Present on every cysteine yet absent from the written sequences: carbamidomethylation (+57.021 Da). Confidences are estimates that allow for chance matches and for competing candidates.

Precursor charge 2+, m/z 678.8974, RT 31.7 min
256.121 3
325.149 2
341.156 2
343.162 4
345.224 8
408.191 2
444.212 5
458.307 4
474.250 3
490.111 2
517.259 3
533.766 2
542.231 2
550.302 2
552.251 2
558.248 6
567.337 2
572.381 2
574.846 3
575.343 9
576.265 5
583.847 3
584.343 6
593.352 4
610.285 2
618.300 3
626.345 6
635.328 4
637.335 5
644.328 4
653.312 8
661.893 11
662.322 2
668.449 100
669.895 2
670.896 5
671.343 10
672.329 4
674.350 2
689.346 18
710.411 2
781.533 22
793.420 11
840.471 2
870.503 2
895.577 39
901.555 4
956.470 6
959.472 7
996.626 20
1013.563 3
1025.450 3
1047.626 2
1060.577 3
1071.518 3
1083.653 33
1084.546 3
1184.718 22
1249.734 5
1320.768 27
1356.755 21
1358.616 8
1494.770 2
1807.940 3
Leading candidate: ATTSTNLPLIGLR
Match probability: 99%
Molecular formula: C59H105N17O19 | Theoretical neutral mass: 1355.7773 Da | Share of listed intensity explained: 59% | Bonds covered: 8 of 12 | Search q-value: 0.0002 | Peptide ends: one end was not made by the enzyme | Residues the ladder does not order: A1-T2, P8-L9, G11-R13
Interpreted peaks:
ion	m/z
b4-H2O	343.162
y3	345.224
b5-H2O	444.212
y4	458.307
b6-H2O	558.248
b6	576.265
y11-H2O^2	583.847
y11-NH3^2	584.343
y6	668.449
precursor-H2O^2	669.895
b7-H2O	671.343
b7-NH3	672.329
b7	689.346
y7	781.533
y8	895.577
y9	996.626
y10	1083.653
y11	1184.718

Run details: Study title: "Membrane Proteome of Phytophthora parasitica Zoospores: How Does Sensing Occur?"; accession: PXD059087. The material is from Phytophthora nicotianae. Conditions of this sample: material: zoospore flagella membrane fraction; time: zoospore stage; medium: V8 liquid medium, then 2% water agar for 7 days, zoospores released in water; extract: membrane-enriched (Mem-PER), SDS-PAGE gel band in-gel tryptic digest. Digestion of the proteins employed trypsin. Tandem mass spectra were obtained on timsTOF Pro.